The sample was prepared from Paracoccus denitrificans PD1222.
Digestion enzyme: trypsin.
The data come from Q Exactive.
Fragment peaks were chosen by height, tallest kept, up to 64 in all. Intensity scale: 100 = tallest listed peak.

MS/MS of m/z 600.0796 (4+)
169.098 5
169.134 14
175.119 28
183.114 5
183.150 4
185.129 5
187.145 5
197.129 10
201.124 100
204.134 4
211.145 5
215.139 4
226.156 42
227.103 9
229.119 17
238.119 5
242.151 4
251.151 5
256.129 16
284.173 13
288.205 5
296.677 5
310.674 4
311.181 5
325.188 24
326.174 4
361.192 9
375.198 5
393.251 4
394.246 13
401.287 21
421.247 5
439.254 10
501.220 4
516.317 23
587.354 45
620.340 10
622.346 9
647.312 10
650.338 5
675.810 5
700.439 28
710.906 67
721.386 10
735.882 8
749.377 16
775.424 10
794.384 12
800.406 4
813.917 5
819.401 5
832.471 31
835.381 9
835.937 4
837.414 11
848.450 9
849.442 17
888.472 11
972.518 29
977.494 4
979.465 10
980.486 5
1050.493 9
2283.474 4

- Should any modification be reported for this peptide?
  No, none.

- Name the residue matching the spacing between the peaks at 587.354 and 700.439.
  Gap of 113.085 observed, consistent with residue mass 113.084 for leucine or isoleucine (L/I).

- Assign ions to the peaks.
  y1 at 175.12, y2 at 288.21, y3 at 401.29, y4 at 516.32, y5 at 587.35, y6 at 700.44, y14 2+ at 710.91, y15 2+ at 775.42, y17 2+ at 888.47, y19 2+ at 972.52, b2 at 229.12, b3 at 326.17, b6 at 622.35, b8 at 848.45, b9 at 977.49, b14 2+ at 721.39, b16 2+ at 813.92, b17 2+ at 849.44, a2 at 201.12, int PA at 169.10, int LP-CO at 183.15, int AL at 185.13, int LP at 211.15, int PK at 226.16, int PE at 227.10, int PGR at 311.18, int PKPA at 394.25, int PKPAPE at 620.34

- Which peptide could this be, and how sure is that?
  DLPKPAPEEPGRPGNAALADLLR [firm, 99%]

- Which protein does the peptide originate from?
  Ribonuclease D (rnd, A1B391), residues 308 to 330.

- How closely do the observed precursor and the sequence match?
  Against the calculated m/z of 600.0776, the error is +3.4 ppm.

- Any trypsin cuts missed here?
  Zero.

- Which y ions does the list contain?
  y1, y2, y3, y4, y5, y6, y14, y15, y17 and y19.